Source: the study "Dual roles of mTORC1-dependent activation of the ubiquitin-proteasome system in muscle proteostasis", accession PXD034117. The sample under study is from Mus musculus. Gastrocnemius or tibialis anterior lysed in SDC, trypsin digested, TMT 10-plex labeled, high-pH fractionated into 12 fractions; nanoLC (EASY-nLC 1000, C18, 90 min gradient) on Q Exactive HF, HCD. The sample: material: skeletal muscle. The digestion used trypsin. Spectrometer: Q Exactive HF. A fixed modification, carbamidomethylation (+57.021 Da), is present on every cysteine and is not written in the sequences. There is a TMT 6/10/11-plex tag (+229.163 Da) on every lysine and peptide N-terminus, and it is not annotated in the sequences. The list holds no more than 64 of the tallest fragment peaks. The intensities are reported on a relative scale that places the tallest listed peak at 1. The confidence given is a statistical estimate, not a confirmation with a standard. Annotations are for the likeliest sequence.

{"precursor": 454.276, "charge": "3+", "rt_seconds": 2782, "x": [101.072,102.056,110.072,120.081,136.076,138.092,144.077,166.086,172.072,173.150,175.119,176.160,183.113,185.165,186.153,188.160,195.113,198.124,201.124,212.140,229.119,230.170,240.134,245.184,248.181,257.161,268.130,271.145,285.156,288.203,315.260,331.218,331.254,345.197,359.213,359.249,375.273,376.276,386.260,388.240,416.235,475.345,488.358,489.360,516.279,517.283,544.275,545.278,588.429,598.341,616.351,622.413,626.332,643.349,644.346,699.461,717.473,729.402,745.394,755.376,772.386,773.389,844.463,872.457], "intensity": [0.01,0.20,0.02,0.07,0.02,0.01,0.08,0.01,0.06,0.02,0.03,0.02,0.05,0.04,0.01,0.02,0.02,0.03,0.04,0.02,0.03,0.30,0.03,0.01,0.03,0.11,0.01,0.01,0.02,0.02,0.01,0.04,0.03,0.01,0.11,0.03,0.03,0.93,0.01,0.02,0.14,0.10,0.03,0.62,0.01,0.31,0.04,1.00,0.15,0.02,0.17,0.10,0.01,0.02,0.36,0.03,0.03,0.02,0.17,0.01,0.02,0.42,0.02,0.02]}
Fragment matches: y1 376.276; y2 489.360; y2++ 245.184; y3 588.429; y4 717.473; b1 359.213; b2 416.235; b3 545.278; b4 644.346; b5 773.389; b6 872.457; y1-NH3 359.249; y4-H2O 699.461; b4-H2O 626.332; b5-H2O 755.376; a1 331.218; a2 388.240; a3 517.283; a4 616.351; a5 745.394; a6 844.463; int(EV-CO) 201.124; int(EV) 229.119; imm(E) 102.056; tag ion 230.170
Suggested sequence: EGEVEVLK
Confidence in the match: high, 99%
PTMs: only the fixed ones
Chemical formula: C55[13C]8H107N11[15N]2O19
Theoretical neutral mass: 1359.8015 Da
Bond coverage: 7 of 7
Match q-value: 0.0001
Stretches of unproven order: none